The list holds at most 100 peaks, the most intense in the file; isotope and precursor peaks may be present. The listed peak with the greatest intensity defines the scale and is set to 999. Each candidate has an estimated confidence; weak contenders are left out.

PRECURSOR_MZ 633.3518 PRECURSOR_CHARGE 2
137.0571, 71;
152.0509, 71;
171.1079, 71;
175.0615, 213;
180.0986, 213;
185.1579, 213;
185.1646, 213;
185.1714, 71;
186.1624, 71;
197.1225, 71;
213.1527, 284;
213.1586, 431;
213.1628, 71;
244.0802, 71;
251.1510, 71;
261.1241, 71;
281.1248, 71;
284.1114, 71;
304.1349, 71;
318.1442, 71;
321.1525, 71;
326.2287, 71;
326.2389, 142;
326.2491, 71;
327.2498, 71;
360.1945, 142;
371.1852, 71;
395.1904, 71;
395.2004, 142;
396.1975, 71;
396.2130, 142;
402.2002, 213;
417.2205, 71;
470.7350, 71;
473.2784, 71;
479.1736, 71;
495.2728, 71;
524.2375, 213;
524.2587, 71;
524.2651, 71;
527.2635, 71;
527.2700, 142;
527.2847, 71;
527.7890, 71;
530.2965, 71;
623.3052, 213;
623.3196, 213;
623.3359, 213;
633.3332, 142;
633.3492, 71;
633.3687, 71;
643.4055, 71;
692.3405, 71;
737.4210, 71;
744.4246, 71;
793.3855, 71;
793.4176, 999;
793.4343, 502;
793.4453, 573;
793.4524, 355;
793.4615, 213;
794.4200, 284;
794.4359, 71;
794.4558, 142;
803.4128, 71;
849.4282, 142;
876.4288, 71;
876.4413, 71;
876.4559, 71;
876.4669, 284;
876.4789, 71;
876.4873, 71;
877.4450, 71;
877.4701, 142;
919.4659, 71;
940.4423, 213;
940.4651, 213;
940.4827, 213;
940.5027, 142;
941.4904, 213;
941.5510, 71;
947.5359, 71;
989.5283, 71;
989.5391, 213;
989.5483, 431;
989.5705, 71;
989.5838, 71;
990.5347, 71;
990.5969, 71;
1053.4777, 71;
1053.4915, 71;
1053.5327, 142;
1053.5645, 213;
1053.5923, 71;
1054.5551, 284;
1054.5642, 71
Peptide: VILM[Oxidation]GLVEGYR (very high, 99%)
Chemical formula: C57H96N14O16S | Matched intensity: 28% | Backbone bonds with an ion: 7 of 10 | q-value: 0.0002 | Observed mass: 1264.689 Da
Labelled peaks: 793.4176 [y(7)], 213.1586 [b(2)], 185.1646 [a(2)], 524.2375 [y(4)], 623.3196 [y(5)], 940.4651 [y(8)], 989.5391 [y(9)-CH4SO], 326.2389 [b(3)], 360.1945 [y(6)-NH3(2+)], 395.2004 [y(3)], 527.2700 [y(9)(2+)], 1053.5327 [y(9)], 318.1442 [internal-LM[Oxidation]G], 321.1525 [y(2)-NH3], 470.7350 [y(8)(2+)], 473.2784 [b(4)], 495.2728 [y(9)-CH4SO(2+)], 530.2965 [b(5)], 633.3492 [p(2+)], 876.4559 [y(8)-CH4SO]

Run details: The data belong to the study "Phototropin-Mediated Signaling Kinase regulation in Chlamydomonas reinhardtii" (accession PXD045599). In terms of species, the sample is from Chlamydomonas reinhardtii. Peptides were produced with trypsin as the protease. The instrument in this experiment was TripleTOF 5600.